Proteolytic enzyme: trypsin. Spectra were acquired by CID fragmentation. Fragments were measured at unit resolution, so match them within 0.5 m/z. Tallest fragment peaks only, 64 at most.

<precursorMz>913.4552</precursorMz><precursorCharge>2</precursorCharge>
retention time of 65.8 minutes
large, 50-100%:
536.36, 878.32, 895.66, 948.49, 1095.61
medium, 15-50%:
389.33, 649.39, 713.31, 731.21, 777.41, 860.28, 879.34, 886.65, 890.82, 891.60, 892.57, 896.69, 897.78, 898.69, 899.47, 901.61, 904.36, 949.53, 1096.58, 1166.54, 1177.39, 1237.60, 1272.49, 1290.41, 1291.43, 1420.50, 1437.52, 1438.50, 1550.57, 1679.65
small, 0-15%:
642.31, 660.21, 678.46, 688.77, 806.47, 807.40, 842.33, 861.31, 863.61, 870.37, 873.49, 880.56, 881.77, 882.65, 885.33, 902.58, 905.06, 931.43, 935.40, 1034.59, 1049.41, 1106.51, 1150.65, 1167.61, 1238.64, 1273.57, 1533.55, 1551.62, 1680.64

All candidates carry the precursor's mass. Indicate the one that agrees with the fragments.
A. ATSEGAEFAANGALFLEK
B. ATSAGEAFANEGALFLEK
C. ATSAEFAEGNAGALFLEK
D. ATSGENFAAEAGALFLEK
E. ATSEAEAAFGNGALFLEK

Chosen: E (ATSEAEAAFGNGALFLEK). Matched b and y ion counts: 14 for A, 15 for B, 14 for C, 12 for D and 20 for E.

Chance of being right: 0.99
Interpreted peaks: 389.33 [y(3)]; 536.36 [y(4)]; 642.31 [b(7)-H2O]; 649.39 [y(5)]; 660.21 [b(7)]; 713.31 [b(8)-H2O]; 731.21 [b(8)]; 777.41 [y(7)]; 860.28 [b(9)-H2O]; 861.31 [b(9)-H2O M+1]; 873.49 [y(8)-H2O]; 878.32 [b(9)]; 879.34 [b(9) M+1]; 891.60 [y(8)]; 892.57 [y(8) M+1]; 904.36 [p-H2O++]; 931.43 [y(9)-NH3]; 935.40 [b(10)]; 948.49 [y(9)]; 949.53 [y(9) M+1]; 1049.41 [b(11)]; 1095.61 [y(10)]; 1096.58 [y(10) M+1]; 1106.51 [b(12)]; 1166.54 [y(11)]; 1167.61 [y(11) M+1]; 1177.39 [b(13)]; 1237.60 [y(12)]; 1238.64 [y(12) M+1]; 1272.49 [b(14)-H2O]; 1290.41 [b(14)]; 1291.43 [b(14) M+1]; 1420.50 [b(15)-NH3]; 1437.52 [y(14) or b(15)]; 1533.55 [b(16)-NH3]; 1550.57 [b(16)]; 1551.62 [b(16) M+1]; 1679.65 [b(17)]; 1680.64 [b(17) M+1]